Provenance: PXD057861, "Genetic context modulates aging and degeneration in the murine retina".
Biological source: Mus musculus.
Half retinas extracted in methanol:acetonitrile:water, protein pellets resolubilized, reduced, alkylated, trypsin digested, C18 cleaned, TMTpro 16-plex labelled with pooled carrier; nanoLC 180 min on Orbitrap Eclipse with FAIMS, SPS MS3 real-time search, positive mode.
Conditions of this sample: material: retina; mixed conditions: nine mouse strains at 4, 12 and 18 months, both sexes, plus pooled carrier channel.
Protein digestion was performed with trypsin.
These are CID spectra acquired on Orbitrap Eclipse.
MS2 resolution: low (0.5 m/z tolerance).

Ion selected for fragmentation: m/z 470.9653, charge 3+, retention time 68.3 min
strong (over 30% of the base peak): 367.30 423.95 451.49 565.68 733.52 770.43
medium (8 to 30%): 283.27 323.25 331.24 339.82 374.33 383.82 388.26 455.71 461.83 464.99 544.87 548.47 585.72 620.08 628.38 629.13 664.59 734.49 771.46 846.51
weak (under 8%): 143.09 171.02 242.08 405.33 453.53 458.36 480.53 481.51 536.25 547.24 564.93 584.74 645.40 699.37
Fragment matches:
y2 2+: 283.27
y3 2+: 339.82
b4 2+: 367.30
b5 2+: 423.95
y1: 451.49
y2-NH3: 548.47
y2: 565.68
b4: 733.52
b4 isotope: 734.49
b5: 846.51
Best match: [+304.2071]-LISDINK[+304.2071] [0.35]; alternatively [+304.2071]-SLDLLNK[+304.2071] [0.25]
Measured neutral mass: 1409.874 Da